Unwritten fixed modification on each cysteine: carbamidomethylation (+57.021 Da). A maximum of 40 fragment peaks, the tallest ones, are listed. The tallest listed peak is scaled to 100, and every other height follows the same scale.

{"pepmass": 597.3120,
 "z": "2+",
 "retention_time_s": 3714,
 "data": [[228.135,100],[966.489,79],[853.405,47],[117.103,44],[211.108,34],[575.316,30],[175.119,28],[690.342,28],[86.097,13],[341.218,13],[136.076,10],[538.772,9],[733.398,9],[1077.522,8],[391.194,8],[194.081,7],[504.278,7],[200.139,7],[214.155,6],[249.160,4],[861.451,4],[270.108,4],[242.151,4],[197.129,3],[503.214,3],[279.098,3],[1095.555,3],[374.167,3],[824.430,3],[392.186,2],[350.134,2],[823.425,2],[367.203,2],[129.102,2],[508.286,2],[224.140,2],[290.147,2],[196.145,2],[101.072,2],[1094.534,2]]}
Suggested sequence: VQLYDALTDR
P(correct): 99%
Other candidates: none
Mods: none
Elemental formula: C52H84N14O18
Precursor error: +0.5 ppm
Share of listed intensity explained: 81%
Protein: Uncharacterized protein (Pden_0255, A1AYM5)
Stretches of unproven order: V1-Q2
Marked peaks: 175.119 is y_1 +R, 290.147 is y_2 +D, 391.194 is y_3 +T, 575.316 is y_5 +AL, 853.405 is y_7 +YD, 966.489 is y_8 +L, 228.135 is b_2 +VQ, 341.218 is b_3 +L, 504.278 is b_4 +Y, 690.342 is b_6 +DA, 374.167 is y_3-NH3, 1077.522 is y_9-NH3, 538.772 is y_9-H2O 2+, 211.108 is b_2-NH3, 200.139 is a_2, 214.155 is internal-QL-CO, 242.151 is internal-QL, 279.098 is internal-YD, 350.134 is internal-YDA, 86.097 is immonium L/I, 101.072 is immonium Q, 136.076 is immonium Y

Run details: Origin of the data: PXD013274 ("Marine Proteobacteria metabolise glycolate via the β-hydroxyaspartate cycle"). Derived from Paracoccus denitrificans PD1222. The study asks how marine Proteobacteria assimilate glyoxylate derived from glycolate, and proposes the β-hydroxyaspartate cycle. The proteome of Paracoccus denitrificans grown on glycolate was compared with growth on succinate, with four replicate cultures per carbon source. Conditions of this sample: strain: PD1222; material: cells; time: mid-exponential phase; extract: SDS lysate, tryptic peptides (SP3). Proteolytic enzyme: trypsin. Instrument | Q Exactive.